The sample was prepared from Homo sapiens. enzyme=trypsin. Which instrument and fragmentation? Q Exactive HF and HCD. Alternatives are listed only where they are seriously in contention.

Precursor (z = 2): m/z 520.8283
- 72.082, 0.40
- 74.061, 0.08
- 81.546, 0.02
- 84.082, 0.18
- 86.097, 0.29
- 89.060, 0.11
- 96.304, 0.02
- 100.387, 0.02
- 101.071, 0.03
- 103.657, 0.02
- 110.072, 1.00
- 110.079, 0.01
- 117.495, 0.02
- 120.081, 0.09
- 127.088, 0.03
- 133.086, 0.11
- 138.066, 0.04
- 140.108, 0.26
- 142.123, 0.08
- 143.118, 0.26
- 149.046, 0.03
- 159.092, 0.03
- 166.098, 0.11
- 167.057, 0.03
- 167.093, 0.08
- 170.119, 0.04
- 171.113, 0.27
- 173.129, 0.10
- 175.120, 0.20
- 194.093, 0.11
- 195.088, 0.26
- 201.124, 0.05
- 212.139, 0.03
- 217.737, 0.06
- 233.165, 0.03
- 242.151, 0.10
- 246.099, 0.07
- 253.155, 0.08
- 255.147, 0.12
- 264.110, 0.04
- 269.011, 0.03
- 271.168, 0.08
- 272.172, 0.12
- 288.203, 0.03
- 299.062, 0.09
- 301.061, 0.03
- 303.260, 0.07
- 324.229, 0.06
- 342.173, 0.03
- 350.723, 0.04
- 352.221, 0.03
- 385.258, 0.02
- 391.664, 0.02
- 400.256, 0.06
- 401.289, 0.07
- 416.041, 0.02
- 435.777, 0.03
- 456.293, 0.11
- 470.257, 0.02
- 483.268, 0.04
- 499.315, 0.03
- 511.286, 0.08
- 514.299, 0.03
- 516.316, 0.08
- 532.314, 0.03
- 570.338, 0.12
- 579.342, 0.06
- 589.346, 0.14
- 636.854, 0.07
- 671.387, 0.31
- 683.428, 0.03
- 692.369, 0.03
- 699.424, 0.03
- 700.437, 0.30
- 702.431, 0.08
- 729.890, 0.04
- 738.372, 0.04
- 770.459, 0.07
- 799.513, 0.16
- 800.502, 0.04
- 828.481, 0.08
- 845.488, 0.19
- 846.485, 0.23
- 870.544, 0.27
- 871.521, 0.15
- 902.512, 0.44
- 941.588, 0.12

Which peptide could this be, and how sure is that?
VAAVK(+56.03)DLIR 0.90

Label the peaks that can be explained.
y1 = 175.12, y2 = 288.20, y3 = 401.29, y4 = 516.32, y5 = 700.44, y5++ = 350.72, y6 = 799.51, y6++ = 400.26, y7 = 870.54, y7++ = 435.78, y8 = 941.59, b2 = 171.11, b3 = 242.15, a2 = 143.12, imm V = 72.08, imm L/I = 86.10